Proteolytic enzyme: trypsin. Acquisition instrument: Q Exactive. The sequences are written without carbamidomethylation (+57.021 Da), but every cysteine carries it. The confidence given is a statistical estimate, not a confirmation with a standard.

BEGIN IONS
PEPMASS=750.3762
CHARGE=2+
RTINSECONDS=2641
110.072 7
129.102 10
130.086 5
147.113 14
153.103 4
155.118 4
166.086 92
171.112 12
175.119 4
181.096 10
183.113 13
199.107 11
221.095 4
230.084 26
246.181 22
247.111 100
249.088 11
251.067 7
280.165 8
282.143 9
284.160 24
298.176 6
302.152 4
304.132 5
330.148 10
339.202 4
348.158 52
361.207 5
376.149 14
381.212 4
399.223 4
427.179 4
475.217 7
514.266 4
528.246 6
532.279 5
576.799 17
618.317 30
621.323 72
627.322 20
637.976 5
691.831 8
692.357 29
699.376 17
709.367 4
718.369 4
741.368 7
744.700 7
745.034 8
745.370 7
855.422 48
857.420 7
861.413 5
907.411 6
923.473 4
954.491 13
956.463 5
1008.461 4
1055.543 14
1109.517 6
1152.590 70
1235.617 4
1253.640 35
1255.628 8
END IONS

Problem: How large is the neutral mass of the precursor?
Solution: Evaluating 2 × (m/z − 1.00728) gives 1498.738 Da.

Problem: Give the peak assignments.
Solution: y1 +K = 147.113 | y2 +V = 246.181 | y3 +D = 361.207 | y5 +PY = 621.323 | y6 +A = 692.357 | y7 +Y = 855.422 | y8 +V = 954.491 | y9 +T = 1055.543 | y10 +P = 1152.590 | y10^2 = 576.799 | y11 +T = 1253.640 | y11^2 = 627.322 | b2 +VM[+15.9949] = 247.111 | b3 +T = 348.158 | y1-18 = 129.102 | y1-17 = 130.086 | y11-18 = 1235.617 | y11-18^2 = 618.317 | y12-18^2 = 691.831 | b2-64 = 183.113 | b3-64 = 284.160 | b3-18 = 330.148 | b4-64 = 381.212 | b5-18 = 528.246 | b8-18 = 861.413 | parent-18^2 = 741.368 | internal TP-28 = 171.112 | internal TP-18 = 181.096 | internal TP = 199.107 | internal M[+15.9949]T-28 = 221.095 | internal M[+15.9949]T = 249.088 | internal PTV-18 = 280.165 | internal PTV = 298.176 | internal PYD = 376.149 | internal TPTV = 399.223 | internal PYDV = 475.217 | internal PTVYA = 532.279

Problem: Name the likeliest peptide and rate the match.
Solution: VM[+15.9949]TPTVYAPYDVK - very strong

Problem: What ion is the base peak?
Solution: At m/z 247.111: b2, corresponding to the first 2 residues (VM), charge 1+.